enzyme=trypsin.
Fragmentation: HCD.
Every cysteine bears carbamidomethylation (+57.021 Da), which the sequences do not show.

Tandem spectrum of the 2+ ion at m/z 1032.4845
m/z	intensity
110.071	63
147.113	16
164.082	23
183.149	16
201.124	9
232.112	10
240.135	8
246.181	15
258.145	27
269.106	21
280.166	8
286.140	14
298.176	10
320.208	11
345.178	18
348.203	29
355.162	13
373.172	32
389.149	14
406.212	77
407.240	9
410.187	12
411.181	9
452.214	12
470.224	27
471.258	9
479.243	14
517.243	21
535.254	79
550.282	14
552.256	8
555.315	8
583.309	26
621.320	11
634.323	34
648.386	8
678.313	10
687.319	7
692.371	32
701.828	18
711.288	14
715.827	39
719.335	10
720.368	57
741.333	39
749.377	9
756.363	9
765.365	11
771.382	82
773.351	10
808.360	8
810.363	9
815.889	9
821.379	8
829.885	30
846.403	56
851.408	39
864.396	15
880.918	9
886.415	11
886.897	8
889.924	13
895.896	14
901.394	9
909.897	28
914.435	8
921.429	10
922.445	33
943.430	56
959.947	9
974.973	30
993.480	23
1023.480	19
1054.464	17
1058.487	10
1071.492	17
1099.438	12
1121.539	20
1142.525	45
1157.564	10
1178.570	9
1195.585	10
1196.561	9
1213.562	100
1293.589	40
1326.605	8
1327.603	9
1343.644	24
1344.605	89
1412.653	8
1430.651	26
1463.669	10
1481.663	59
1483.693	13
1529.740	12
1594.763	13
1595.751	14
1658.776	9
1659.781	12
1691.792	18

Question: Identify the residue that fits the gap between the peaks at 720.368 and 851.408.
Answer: A difference of 131.040 is observed; it matches methionine (M), residue mass 131.040.

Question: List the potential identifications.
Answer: N[Deamidated]GLSPLHMAAQGDHVECVK 99%

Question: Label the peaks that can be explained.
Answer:
ion	m/z
imm. H	110.071
y1	147.113
int(LS)	201.124
y2	246.181
a3	258.145
int(HM)	269.106
int(LSP-18)	280.166
b3	286.140
int(LSP)	298.176
a4	345.178
int(PLH)	348.203
b4-18	355.162
b4	373.172
int(VEC)	389.149
y3	406.212
int(HMAA)	411.181
b5-18	452.214
b5	470.224
int(PLHM)	479.243
y4-18	517.243
y4	535.254
int(PLHMA)	550.282
a6	555.315
b6	583.309
int(PLHMAA)	621.320
y5	634.323
a7	692.371
b14^2	715.827
b7	720.368
y13^2	741.333
b15-18^2	756.363
b15^2	765.365
y6	771.382
b16^2	829.885
y15^2	846.403
b8	851.408
y16-18^2	880.918
y7	886.415
y16^2	889.924
b17^2	909.897
b9	922.445
y8	943.430
y18^2	974.973
b10	993.480
precursor-18^2	1023.480
y9-17	1054.464
y9	1071.492
b11	1121.539
y10	1142.525
b12	1178.570
y11	1213.562
b13	1293.589
y12-18	1326.605
y12-18 isotope	1327.603
y12	1344.605
b14	1430.651
y13	1481.663
y15	1691.792

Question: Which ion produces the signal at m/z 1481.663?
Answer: That peak, m/z 1481.663, is y13: the last 13 residues (HMAAQGDHVECVK), charge 1+.

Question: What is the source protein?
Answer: Ankyrin-2 (ANK2, Q01484), residues 331 to 349.

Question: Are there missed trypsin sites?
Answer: No site was missed.

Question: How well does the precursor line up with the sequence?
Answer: The calculated m/z equals 1032.4855; accordingly, the error equals -1.0 ppm.